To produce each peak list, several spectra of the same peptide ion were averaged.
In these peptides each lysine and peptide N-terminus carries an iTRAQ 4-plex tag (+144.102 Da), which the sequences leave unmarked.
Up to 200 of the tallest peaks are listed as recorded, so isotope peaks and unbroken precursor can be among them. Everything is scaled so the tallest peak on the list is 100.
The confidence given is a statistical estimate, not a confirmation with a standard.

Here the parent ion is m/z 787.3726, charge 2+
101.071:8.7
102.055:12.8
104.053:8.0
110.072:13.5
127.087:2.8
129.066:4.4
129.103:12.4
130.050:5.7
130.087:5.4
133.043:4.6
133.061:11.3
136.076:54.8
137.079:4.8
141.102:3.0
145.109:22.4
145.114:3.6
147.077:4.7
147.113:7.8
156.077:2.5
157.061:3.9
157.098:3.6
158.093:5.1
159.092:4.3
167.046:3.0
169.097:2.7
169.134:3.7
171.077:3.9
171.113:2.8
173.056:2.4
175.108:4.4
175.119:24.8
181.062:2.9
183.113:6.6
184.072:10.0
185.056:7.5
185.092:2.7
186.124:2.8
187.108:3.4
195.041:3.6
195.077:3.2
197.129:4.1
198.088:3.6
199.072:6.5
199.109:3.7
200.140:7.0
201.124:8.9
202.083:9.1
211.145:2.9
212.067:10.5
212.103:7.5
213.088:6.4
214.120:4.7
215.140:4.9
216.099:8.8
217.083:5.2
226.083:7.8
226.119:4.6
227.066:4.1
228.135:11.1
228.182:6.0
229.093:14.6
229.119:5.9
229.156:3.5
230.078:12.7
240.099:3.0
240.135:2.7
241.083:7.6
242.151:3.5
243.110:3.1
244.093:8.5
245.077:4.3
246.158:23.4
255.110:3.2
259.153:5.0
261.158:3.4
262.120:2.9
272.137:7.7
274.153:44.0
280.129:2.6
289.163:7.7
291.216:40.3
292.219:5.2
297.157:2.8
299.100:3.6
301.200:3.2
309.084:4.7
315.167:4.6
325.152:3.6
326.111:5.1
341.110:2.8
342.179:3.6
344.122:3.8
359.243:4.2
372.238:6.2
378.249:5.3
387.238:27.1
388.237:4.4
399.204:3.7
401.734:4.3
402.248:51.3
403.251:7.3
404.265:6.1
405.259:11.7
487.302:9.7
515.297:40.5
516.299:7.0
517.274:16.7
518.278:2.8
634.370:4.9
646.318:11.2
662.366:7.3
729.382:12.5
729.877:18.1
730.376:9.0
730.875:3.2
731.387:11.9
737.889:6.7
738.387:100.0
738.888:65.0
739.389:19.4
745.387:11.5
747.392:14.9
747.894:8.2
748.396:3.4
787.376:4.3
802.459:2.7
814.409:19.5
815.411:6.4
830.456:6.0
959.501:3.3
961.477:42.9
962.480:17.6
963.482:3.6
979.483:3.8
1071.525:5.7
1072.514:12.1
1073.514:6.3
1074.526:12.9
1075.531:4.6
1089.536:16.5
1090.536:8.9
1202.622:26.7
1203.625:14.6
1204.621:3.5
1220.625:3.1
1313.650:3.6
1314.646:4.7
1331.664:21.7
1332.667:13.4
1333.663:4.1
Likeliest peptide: ELQFS[Phospho]VEDINR [confident]
PTMs: phosphorylation on S5; Molecular formula: C62[13C]3H105N17[15N]O25P; Bond coverage: 10 of 10; Residues the ladder does not order: none
Fragment annotation:
m/z 101.07: immonium Q
m/z 102.06: immonium E
m/z 145.11: whole tag
m/z 158.09: y1-NH3
m/z 175.12: y1
m/z 200.14: internal-IN-CO
m/z 201.12: internal-VE-CO
m/z 217.08: internal-ED-CO
m/z 227.07: internal-ED-H2O
m/z 228.14: internal-IN
m/z 229.12: internal-VE
m/z 242.15: internal-LQ
m/z 245.08: internal-ED
m/z 246.16: a1
m/z 272.14: y2-NH3
m/z 274.15: b1
m/z 289.16: y2
m/z 359.24: a2
m/z 387.24: b2
m/z 388.24: b2 13C
m/z 402.25: y3
m/z 403.25: y3 13C
m/z 487.30: a3
m/z 515.30: b3
m/z 516.30: b3 13C
m/z 517.27: y4
m/z 518.28: y4 13C
m/z 634.37: a4
m/z 646.32: y5
m/z 662.37: b4
m/z 731.39: b5-H3PO4
m/z 738.39: prec-H3PO4++
m/z 738.89: prec-H3PO4++ 13C
m/z 739.39: prec-H3PO4++ 13C2
m/z 745.39: y6
m/z 787.38: prec++
m/z 814.41: y7-H3PO4
m/z 815.41: y7-H3PO4 13C
m/z 830.46: b6-H3PO4
m/z 959.50: b7-H3PO4
m/z 961.48: y8-H3PO4
m/z 962.48: y8-H3PO4 13C
m/z 963.48: y8-H3PO4 13C2
m/z 1074.53: b8-H3PO4
m/z 1075.53: b8-H3PO4 13C
m/z 1089.54: y9-H3PO4
m/z 1090.54: y9-H3PO4 13C
m/z 1202.62: y10-H3PO4
m/z 1203.63: y10-H3PO4 13C
m/z 1204.62: y10-H3PO4 13C2

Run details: Organism of origin: Plasmodium falciparum. Precursor fragmentation: HCD.